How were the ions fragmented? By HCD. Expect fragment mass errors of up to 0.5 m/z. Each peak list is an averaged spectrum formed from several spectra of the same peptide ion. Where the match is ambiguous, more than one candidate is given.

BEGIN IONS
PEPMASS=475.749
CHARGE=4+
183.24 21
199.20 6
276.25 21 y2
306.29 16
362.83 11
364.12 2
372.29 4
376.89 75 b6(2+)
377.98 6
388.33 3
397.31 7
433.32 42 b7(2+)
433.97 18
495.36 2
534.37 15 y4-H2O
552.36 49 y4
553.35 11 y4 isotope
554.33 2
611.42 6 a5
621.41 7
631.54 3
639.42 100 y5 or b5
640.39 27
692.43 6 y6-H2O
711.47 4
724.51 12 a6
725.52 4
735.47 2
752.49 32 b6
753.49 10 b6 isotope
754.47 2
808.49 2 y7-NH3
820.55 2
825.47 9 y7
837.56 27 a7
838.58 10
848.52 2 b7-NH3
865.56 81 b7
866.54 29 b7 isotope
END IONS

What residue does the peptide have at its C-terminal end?
Arginine (R)

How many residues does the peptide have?
Residue count: 16.

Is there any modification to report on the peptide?
No modifications to list.

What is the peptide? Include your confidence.
RVDMHLLPLDASEFTR [confident, 99%]